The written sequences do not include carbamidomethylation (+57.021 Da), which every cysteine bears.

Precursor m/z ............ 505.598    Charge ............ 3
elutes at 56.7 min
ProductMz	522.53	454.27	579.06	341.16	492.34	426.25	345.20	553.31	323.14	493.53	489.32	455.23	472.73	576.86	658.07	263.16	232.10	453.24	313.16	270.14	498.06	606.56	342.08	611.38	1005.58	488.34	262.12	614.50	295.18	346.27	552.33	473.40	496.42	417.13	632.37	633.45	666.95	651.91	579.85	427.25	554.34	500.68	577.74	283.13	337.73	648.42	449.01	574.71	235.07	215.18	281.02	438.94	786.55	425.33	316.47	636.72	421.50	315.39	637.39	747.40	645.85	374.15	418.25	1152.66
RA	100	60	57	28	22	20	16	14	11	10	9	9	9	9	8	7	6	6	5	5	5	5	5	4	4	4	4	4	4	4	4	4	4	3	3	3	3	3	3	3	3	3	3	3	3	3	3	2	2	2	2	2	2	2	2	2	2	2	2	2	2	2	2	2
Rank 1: EASAIVHEWFLGR
Confidence: 0.99
Not ruled out: n/a
Chemical formula: C70H103N19O19
Matched intensity: 65%
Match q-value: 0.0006
Order not shown by the fragments: E1-A2, H7-W9, G12-R13
Labelled peaks: y2-NH3 (215.18) | y2 (232.10) | b3-H2O (270.14) | b4-H2O (341.16) | y3 (345.20) | b5-H2O (454.27) | b5-H2O M+1 (455.23) | y7++ (472.73) | y4 (492.34) | y8++ (522.53) | b6-H2O (553.31) | b6-H2O M+1 (554.34) | b10-H2O++ (576.86) | y9++ (579.06) | y10++ (614.50) | y11++ (658.07)

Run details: The sample is from Cutibacterium granulosum DSM 20700. Proteins were cut into peptides with trypsin. Data were collected with CID fragmentation on Orbitrap Fusion Lumos. Low-resolution MS/MS; allow 0.5 m/z on fragment masses.